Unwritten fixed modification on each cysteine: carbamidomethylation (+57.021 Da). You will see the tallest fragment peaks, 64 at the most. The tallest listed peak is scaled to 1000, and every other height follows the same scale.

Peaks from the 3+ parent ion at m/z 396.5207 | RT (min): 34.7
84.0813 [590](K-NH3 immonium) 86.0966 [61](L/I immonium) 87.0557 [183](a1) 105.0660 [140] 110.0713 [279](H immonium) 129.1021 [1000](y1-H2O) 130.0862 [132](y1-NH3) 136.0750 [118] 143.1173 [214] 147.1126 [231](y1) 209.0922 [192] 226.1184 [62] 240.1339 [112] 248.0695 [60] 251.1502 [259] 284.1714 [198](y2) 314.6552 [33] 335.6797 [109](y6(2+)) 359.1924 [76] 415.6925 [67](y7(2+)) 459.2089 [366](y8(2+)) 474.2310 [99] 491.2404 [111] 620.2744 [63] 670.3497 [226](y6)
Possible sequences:
1. NGVSCGSIEHK: 50%
2. NGVSCGSLEHK: 50%
The sequence fits with Ile and with Leu.
Precursor neutral mass: 1186.540 Da

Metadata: Sample species: Pseudomonas putida KT2440. Recorded for this sample: strain: PaW85 (KT2440 isogenic); material: whole cells; genotype: rluA deletion; medium: M9 glucose + casamino acids; time: mid-log phase. Proteins were cut into peptides with trypsin. For these measurements the instrument was LTQ Orbitrap XL.